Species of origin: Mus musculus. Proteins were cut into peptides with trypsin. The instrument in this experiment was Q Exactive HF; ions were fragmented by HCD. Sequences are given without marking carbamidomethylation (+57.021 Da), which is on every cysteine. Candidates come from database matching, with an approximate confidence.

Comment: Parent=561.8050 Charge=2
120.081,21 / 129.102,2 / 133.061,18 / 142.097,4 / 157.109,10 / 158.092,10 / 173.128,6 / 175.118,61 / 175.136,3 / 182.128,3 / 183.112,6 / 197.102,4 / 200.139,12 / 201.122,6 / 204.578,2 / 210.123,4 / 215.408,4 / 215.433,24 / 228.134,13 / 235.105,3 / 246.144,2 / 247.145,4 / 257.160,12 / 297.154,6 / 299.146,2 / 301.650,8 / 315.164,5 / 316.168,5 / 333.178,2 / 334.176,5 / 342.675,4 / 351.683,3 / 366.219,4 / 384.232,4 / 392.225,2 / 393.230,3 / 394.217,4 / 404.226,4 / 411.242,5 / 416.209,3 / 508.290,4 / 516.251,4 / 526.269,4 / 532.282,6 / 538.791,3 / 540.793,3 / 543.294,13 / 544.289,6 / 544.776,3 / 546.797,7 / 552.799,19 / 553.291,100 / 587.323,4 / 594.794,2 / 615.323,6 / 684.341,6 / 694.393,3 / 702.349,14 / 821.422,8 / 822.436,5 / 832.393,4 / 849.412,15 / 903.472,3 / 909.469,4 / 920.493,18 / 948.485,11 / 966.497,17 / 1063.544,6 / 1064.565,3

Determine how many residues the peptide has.
A total of 10 residues.

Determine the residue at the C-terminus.
It is arginine (R).

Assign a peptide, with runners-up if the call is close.
* RGSQSVSFVR (confidence 99%)

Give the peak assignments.
ion	m/z
y1	175.118
y4	508.290
y6	694.393
y7	822.436
y8	909.469
y9	966.497
b5	516.251
b6	615.323
b7	702.349
b7++	351.683
b8	849.412
b9	948.485
y1-H2O	157.109
y1-NH3	158.092
y2-NH3	257.160
y3-NH3	404.226
b2-NH3	197.102
b7-H2O	684.341
b7-H2O++	342.675
b8-NH3	832.393
b8-H2O++	416.209
a6	587.323
a8	821.422
a9	920.493
p-H2O++	552.799
p-NH3++	553.291
int. SF	235.105
int. FV	247.145
int. QSV-H2O	297.154
int. QSV	315.164
int. VSF	334.176
imm. F	120.081

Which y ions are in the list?
y1, y4, y6, y7, y8 and y9.

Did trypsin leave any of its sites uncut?
1, located after R1.

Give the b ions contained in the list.
b5, b6, b7, b8 and b9.